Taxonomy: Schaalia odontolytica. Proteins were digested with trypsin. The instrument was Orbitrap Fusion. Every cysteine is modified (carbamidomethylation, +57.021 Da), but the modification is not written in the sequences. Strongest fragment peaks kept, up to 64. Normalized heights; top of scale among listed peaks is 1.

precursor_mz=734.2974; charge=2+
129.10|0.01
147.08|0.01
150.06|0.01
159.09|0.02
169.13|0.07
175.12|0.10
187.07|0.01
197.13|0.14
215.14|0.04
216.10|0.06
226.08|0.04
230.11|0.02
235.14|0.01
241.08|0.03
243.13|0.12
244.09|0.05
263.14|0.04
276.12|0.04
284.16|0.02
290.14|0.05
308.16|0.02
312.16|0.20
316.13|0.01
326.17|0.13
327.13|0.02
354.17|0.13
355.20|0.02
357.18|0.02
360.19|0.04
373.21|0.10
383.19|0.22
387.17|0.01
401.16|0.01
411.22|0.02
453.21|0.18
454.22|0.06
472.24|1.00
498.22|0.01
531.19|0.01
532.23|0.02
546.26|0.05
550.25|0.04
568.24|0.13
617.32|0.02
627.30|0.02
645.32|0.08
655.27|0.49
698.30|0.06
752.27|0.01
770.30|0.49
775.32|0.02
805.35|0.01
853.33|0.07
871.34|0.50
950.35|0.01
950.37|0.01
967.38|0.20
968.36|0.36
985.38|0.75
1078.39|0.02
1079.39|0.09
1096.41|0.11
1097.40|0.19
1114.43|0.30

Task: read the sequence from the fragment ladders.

The precursor's neutral mass is 1466.580 Da, given m/z 734.2974 and charge 2+.

y ions in order from the C-terminus, measured from water plus a proton (19.018):
y1 175.12: +156.10 = R
y2 290.14: +115.02 = D
y3 453.21: +163.07 = Y
y4 568.24: +115.03 = D
y5 655.27: +87.03 = S
y6 770.30: +115.03 = D
y7 871.34: +101.04 = T
y8 985.38: +114.04 = N
y9 1114.43: +129.05 = E
Remaining mass between the last y ion and MH+: 353.16 = unidentified residues

With a proton (1.007) as the starting point, the b ladder from the N-terminus reads:
b? 241.08: +240.07 = unidentified residues
b? 354.17: +113.09 = L/I
b? 698.30: +344.13 = unidentified residues

Together the steps give <gap 240.07>LENTDSDYDR, with each open stretch written as its mass. Any L could be I.

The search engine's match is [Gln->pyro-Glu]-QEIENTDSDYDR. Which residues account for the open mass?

240.07 Da is [Gln->pyro-Glu]-QE, whose residues add up to 240.075.
Calculated mass 1466.580 Da; observed 1466.580 Da.

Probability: 0.99
Ion assignments: y(8)+ (985.38), y(7)+ (871.34), y(6)+ (770.30), y(5)+ (655.27), y(8)-NH3+ (968.36), y(9)+ (1114.43), y(8)-H2O+ (967.38), y(9)-NH3+ (1097.40), y(3)+ (453.21), y(4)+ (568.24), a(3)+ (326.17), b(3)+ (354.17), internal-EI (243.13), y(9)-H2O+ (1096.41), y(1)+ (175.12), y(7)-H2O+ (853.33), b(6)+ (698.30), internal-NT (216.10), y(2)+ (290.14), internal-EN (244.09), internal-EI-CO (215.14), internal-EN-H2O (226.08), b(2)+ (241.08), internal-IEN (357.18)